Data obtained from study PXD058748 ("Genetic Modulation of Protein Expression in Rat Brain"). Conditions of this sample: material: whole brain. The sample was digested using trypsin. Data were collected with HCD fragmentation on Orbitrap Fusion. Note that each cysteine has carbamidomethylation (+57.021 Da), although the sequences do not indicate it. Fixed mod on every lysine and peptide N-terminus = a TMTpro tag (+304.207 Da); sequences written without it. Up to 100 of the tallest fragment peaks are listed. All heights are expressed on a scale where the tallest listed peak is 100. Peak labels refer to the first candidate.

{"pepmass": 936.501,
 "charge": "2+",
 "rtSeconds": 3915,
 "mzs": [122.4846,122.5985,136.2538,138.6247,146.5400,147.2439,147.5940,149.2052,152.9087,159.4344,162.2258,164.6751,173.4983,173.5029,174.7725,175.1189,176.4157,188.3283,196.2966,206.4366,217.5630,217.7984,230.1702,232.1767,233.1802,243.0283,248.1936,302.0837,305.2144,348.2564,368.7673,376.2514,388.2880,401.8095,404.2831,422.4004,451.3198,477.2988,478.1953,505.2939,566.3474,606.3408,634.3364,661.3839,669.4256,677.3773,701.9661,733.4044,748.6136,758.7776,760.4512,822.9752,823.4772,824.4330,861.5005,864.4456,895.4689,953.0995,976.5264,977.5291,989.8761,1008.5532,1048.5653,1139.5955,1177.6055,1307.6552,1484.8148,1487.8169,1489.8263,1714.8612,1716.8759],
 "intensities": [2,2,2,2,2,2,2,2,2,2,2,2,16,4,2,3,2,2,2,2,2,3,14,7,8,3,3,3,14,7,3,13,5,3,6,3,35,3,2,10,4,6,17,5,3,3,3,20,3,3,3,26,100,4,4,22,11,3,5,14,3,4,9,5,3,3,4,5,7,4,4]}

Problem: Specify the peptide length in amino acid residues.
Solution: Length: 11 residues.

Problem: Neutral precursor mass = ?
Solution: 1870.987 Da; that is (m/z − 1.00728) times 2.

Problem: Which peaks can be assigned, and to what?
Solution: y1 451.32; b5 864.45; b4 733.40; b3 634.34; b6 977.53; tag ion 305.21; b1 376.25; y5 895.47; b2 505.29; b7 1048.57; a1 348.26; a3 606.34; y7 1139.60; y2 566.35; y4 824.43; y6 1008.55; b8 1177.61; y3-18 677.38; a2 477.30

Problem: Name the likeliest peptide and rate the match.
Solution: AEEVMLAEEDK
Chance of being right: 99%
Other possibilities: none found